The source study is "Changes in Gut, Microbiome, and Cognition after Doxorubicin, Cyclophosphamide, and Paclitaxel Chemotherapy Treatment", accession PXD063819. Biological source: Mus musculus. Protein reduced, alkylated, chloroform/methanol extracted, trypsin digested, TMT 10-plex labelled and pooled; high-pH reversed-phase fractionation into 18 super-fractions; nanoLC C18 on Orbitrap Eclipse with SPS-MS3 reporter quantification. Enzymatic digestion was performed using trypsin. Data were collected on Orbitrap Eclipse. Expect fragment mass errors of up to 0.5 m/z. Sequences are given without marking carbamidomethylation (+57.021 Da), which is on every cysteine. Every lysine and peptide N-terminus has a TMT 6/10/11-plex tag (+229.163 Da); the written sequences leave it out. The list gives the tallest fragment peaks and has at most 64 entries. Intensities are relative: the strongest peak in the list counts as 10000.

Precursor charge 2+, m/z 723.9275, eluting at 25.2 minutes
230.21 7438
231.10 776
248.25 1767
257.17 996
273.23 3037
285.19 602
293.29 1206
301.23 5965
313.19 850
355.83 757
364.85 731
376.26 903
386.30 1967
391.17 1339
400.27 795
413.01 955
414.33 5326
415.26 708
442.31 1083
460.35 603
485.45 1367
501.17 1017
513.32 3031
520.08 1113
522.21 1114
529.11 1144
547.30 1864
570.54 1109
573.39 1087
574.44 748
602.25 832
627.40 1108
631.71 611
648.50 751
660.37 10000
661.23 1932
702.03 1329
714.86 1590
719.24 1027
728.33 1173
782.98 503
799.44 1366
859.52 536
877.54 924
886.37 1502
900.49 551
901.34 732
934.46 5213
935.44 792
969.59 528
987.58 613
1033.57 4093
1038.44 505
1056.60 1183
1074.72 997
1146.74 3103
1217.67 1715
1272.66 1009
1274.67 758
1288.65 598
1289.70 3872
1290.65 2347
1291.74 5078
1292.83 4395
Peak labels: y4 (460.35), y6 +ST (648.50), y7 +A (719.24), y9 +GT (877.54), y10 +G (934.46), y11 +V (1033.57), y12 +L (1146.74), b1 +A (301.23), b2 +L (414.33), b3 +V (513.32), b4 +G (570.54), b5 +G (627.40), b6 +T (728.33), b7 +A (799.44), b8 +S (886.37), b9 +T (987.58), b10 +S (1074.72), b12 +VV (1272.66), y2-NH3 (257.17), y4-H2O (442.31), y9-H2O (859.52), b9-H2O (969.59), b10-H2O (1056.60), a1 (273.23), a2 (386.30), a3 (485.45), precursor-H2O^2 (714.86), b2 M+1 (415.26), y10 M+1 (935.44)
Suggested sequence: ALVGGTASTSVVR - firm
PTMs: only the fixed ones; Molecular formula: C59[13C]4H112N17[15N]O20; Bond coverage: 11 of 12; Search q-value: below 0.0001; Species: Mus musculus; Neutral mass: 1445.840 Da; Residues whose order the peaks leave open: none